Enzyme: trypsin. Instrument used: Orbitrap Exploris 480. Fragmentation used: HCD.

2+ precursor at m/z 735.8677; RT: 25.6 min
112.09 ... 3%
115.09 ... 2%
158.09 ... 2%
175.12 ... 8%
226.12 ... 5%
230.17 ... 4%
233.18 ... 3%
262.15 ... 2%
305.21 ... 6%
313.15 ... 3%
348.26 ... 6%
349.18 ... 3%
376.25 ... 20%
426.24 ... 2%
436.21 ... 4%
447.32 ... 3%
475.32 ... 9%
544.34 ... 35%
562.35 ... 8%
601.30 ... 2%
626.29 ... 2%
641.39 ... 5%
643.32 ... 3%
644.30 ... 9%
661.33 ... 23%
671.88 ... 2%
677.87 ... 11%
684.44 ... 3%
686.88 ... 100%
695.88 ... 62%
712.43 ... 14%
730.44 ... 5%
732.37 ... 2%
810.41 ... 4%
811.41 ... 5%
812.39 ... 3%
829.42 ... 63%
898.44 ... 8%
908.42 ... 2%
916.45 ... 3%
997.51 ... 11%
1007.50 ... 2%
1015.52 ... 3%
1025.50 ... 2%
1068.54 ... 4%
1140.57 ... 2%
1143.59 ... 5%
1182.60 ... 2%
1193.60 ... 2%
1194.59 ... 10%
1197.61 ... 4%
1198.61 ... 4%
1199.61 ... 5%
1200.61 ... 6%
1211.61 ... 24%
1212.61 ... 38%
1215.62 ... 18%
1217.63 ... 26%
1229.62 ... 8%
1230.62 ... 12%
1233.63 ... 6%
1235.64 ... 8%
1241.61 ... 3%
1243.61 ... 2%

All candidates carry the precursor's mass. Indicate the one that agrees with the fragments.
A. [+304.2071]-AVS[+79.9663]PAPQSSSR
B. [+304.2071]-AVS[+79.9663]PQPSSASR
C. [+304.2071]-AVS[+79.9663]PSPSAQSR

A fits best.

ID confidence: 0.99
Peak identities: 112.09 -> imm. R-NH3, 158.09 -> y1-NH3, 175.12 -> y1, 226.12 -> int PQ, 262.15 -> y2, 305.21 -> intact tag, 313.15 -> int PQS, 348.26 -> a1, 349.18 -> y3, 376.25 -> b1, 436.21 -> y4, 447.32 -> a2, 475.32 -> b2, 544.34 -> b3-H3PO4, 641.39 -> b4-H3PO4, 643.32 -> y6-H2O, 644.30 -> y6-NH3, 661.33 -> y6, 686.88 -> precursor-H3PO4^2, 712.43 -> b5-H3PO4, 732.37 -> y7, 810.41 -> b5, 811.41 -> y8-H2O, 812.39 -> y8-NH3, 829.42 -> y8, 898.44 -> y9-H3PO4, 997.51 -> y10-H3PO4